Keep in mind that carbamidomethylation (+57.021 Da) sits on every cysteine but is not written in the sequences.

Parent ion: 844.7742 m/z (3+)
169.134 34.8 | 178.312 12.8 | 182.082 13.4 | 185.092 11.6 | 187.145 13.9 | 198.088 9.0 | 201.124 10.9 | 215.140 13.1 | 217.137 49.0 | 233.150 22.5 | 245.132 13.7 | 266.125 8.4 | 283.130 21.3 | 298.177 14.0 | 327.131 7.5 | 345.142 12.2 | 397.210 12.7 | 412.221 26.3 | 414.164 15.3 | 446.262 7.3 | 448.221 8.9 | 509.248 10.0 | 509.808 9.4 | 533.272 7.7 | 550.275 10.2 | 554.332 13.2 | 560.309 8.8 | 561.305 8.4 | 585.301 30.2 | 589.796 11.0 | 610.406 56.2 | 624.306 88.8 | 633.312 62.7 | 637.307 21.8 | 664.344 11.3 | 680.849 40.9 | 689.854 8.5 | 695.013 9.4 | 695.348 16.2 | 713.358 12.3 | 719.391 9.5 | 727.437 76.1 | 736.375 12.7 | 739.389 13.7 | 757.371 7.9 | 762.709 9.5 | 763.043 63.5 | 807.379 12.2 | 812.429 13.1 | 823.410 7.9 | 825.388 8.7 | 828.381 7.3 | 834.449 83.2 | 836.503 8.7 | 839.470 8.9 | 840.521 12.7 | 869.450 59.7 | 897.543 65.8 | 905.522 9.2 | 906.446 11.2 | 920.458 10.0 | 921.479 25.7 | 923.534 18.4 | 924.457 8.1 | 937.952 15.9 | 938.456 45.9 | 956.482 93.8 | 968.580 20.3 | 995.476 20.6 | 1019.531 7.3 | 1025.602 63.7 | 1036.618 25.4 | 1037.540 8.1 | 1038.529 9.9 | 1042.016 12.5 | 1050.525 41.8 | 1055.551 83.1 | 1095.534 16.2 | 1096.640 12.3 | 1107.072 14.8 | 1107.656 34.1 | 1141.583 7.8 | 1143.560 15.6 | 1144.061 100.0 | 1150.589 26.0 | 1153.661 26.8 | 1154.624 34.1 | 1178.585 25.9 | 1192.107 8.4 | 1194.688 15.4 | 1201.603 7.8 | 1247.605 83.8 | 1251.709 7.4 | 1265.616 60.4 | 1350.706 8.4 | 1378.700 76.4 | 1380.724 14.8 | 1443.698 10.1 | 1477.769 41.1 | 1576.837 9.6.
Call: [-17.0265]-QAPDLRGISEQSLVVSGVQHQSTL
Confidence: almost certain, 99%
Chemical formula: C108H178N32O38
Share of listed intensity explained: 49%
Cleavages seen: 15 of 23
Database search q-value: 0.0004
Taxon: Homo sapiens
Precursor neutral mass: 2531.301 Da
Interpreted peaks: 233.150 = y2 +TL; 585.301 = y5 +HQS; 713.358 = y6 +Q; 812.429 = y7 +V; 869.450 = y8 +G; 956.482 = y9 +S; 1055.551 = y10 +V; 1154.624 = y11 +V; 664.344 = b6; 834.449 = b8 +GI; 921.479 = b9 +S; 1050.525 = b10 +E; 1178.585 = b11 +Q; 589.796 = b11++; 1265.616 = b12 +S; 633.312 = b12++; 1378.700 = b13 +L; 689.854 = b13++; 1477.769 = b14 +V; 739.389 = b14++; 1576.837 = b15 +V; 1107.072 = b21++; 1150.589 = b22++ +S; 215.140 = y2-H2O; 695.348 = y6-H2O; 1037.540 = y10-H2O; 1038.529 = y10-NH3; 1247.605 = b12-H2O; 624.306 = b12-H2O++; 680.849 = b13-H2O++; 1141.583 = b22-H2O++; 1192.107 = b23-H2O++; 1350.706 = a13; 201.124 = internal-IS; 266.125 = internal-QH; 327.131 = internal-SEQ-H2O; 345.142 = internal-SEQ; 397.210 = internal-APDL

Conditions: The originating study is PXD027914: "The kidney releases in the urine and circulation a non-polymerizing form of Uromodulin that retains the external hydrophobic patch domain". Species: Homo sapiens. Conditions of this sample: method: Orbitrap Fusion Lumos, chymotrypsin digest, EThcD. enzyme=chymotrypsin. Fragmentation = HCD.